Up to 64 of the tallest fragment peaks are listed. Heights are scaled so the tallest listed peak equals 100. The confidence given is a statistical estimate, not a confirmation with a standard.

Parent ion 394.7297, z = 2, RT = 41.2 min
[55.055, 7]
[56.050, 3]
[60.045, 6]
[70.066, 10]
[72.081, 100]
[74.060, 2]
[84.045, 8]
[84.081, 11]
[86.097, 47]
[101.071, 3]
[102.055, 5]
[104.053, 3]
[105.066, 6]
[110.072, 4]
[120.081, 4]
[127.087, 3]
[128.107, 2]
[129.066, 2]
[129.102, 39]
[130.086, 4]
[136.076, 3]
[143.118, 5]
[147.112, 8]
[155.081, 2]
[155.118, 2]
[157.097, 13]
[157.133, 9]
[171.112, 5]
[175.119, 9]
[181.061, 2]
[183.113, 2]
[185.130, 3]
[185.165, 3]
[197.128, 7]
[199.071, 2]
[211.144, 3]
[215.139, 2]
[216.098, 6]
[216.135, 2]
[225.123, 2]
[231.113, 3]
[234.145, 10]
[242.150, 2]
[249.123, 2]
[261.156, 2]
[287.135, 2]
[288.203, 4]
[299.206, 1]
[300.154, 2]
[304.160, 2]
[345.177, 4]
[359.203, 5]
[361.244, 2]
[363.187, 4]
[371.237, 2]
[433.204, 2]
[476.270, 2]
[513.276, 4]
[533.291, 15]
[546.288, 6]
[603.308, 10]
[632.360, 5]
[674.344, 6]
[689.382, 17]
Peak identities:
ion	m/z
y1 +K	147.112
y2 +S	234.145
y3 +E	363.187
y4 +L	476.270
y5 +G	533.291
y6 +V	632.360
y7 +G	689.382
b2 +VG	157.097
y1-NH3	130.086
y2-H2O	216.135
y3-H2O	345.177
a2	129.102
internal GL-CO	143.118
internal GL	171.112
internal GLE	300.154
imm. S	60.045
imm. V	72.081
imm. E-H2O	84.045
imm. K-NH3	84.081
imm. L/I	86.097
imm. E	102.055
Top hit: VGVGLESK
ID confidence: 99%
PTMs: none
Monoisotopic mass: 787.4440 Da
Precursor mass error: +1.1 ppm
Matched intensity: 66%
Bonds covered: 7 of 7
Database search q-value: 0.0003
Measured neutral mass: 787.445 Da
Likely interfering peptide: LAGIEER, charge 2, m/z 394.22; its peaks: y1 175.119, b2 185.130, b3 242.150, y2 304.160, y3 433.204, y4 546.288, y5 603.308, y6 674.344

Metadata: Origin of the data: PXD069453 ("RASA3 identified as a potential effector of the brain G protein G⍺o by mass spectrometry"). The sample analysed here came from Mus musculus. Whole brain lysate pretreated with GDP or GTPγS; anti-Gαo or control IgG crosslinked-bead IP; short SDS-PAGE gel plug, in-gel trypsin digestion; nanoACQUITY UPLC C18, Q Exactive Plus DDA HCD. Proteolytic enzyme: trypsin. The peptides were measured on Q Exactive Plus.